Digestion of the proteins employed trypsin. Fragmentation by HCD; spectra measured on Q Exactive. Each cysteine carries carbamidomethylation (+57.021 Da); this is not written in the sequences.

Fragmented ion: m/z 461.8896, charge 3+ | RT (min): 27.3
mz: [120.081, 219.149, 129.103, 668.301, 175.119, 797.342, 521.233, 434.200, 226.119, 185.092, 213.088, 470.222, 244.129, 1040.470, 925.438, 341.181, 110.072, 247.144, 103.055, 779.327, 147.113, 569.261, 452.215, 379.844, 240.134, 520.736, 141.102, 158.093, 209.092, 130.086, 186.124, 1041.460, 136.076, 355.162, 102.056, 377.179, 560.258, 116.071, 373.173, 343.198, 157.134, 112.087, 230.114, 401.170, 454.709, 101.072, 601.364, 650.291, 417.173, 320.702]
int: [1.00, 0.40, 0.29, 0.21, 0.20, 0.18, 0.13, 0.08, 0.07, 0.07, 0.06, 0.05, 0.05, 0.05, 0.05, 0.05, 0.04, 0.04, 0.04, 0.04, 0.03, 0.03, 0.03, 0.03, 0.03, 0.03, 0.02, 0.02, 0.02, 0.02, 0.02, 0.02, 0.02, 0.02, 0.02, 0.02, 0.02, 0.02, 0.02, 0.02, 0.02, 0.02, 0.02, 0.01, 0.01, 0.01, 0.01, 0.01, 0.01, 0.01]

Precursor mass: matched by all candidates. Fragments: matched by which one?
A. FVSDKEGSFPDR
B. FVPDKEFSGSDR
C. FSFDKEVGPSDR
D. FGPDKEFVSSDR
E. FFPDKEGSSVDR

B.

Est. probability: 0.99
Ions assigned: y1 +R (175.119) | y3 +SD (377.179) | y4 +G (434.200) | y5 +S (521.233) | y6 +F (668.301) | y7 +E (797.342) | y8 +K (925.438) | y9 +D (1040.470) | y9(2+) (520.736) | y10(2+) +P (569.261) | y10(3+) (379.844) | b2 +FV (247.144) | y1-17 (158.093) | y4-17 (417.173) | y4-17(2+) (209.092) | y6-18 (650.291) | y7-18 (779.327) | y8-17(2+) (454.709) | y10-18(2+) (560.258) | a2 (219.149) | int. PD-28 (185.092) | int. PD (213.088) | int. DK (244.129) | int. PDK (341.181) | int. DKE-18 (355.162) | int. DKE (373.173) | int. PDKE (470.222) | imm E (102.056) | imm R-17 (112.087) | imm F (120.081)